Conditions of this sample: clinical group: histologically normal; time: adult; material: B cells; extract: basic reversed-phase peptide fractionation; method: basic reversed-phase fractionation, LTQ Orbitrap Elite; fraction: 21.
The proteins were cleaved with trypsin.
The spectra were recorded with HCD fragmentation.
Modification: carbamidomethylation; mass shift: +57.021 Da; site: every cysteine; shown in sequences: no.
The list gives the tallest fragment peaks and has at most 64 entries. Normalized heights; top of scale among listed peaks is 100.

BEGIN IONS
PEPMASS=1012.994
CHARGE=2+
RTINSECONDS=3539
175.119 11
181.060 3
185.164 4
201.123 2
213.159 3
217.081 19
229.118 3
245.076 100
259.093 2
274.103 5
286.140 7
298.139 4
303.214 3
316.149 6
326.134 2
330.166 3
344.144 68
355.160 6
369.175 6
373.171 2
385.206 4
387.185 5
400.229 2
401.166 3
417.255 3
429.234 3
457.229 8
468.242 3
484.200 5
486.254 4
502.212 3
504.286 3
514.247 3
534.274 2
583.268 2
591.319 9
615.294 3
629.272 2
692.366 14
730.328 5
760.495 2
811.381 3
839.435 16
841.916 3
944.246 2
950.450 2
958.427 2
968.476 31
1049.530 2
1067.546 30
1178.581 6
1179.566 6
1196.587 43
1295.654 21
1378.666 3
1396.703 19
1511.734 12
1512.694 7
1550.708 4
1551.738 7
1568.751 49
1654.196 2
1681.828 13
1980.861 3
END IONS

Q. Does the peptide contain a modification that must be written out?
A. None.

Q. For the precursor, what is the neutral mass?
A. Multiplying (m/z − 1.00728) by 2 gives a neutral mass of 2023.973 Da.

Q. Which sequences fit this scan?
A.
#1 DEVIGDTVEVEFTSSNKR | 0.99

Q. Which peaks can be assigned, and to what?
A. y1 (175.119) | internal VI-CO (185.164) | internal TV (201.123) | internal VI (213.159) | a2 (217.081) | internal EV (229.118) | b2 (245.076) | internal GDT (274.103) | internal IGD (286.140) | y2 (303.214) | a3 (316.149) | b3-H2O (326.134) | internal TVE (330.166) | b3 (344.144) | internal GDTV (373.171) | internal VIGD (385.206) | internal IGDT (387.185) | y3-NH3 (400.229) | y3 (417.255) | a4 (429.234) | b4 (457.229) | a5 (486.254) | y4 (504.286) | b5 (514.247) | y9++ (534.274) | y5 (591.319) | b6 (629.272) | y6 (692.366) | b7 (730.328) | b8-H2O (811.381) | y7 (839.435) | b9 (958.427) | y8 (968.476) | y9-H2O (1049.530) | y9 (1067.546) | y10-H2O (1178.581) | y10-NH3 (1179.566) | y10 (1196.587) | y11 (1295.654) | y12 (1396.703) | y13 (1511.734) | y14-NH3 (1551.738) | y14 (1568.751) | y15 (1681.828)

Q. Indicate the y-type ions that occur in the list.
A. y1, y2, y3, y4, y5, y6, y7, y8, y9, y10, y11, y12, y13, y14 and y15.

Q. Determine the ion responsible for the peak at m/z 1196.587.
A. The peak at m/z 1196.587 is assigned to y10, which represents the last 10 residues (EVEFTSSNKR), charge 1+.

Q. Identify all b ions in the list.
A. b2, b3, b4, b5, b6, b7 and b9.